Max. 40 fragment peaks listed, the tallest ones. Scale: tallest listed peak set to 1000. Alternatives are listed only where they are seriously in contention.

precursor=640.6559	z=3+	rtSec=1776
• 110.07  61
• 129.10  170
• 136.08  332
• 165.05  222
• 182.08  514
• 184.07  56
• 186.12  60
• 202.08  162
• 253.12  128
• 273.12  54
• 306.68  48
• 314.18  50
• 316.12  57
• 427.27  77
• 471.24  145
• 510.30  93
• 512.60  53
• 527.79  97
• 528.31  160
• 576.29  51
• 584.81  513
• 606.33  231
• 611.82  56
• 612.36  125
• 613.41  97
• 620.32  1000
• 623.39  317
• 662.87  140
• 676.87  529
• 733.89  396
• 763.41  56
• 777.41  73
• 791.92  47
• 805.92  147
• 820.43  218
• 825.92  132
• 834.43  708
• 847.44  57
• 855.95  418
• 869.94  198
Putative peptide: RARLDEAEINAINSGGAY
Conf.: firm
PTMs: none
Molecular formula: C80H130N26O29
Theoretical neutral mass: 1918.9497 Da
Error: -2.0 ppm
Backbone bonds with an ion: 11 of 17
Protein match: Uncharacterized protein LOC113468189 (LOC113468189, A0A3Q0IWZ0)
Location: 62-79
Protein's organism: Diaphorina citri
Measured neutral mass: 1918.946 Da
Residues the ladder does not order: R1-D5, E6-E8
Ions assigned: y1 (182.08), y2 (253.12), b5 (612.36), b5^2 (306.68), b8^2 (471.24), b9^2 (527.79), b10^2 (584.81), b11^2 (620.32), b12^2 (676.87), b13^2 (733.89), b14^2 (777.41), b15^2 (805.92), b16^2 (834.43), b17^2 (869.94), b10-17^2 (576.29), b11-17^2 (611.82), b16-17^2 (825.92), internal-NS-18 (184.07), internal-NS (202.08), internal-SGGA (273.12), internal-NSGG (316.12), Y immonium (136.08)

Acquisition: Sample: Diaphorina citri. The samples were not digested with a protease. Data acquired on Orbitrap Fusion Lumos.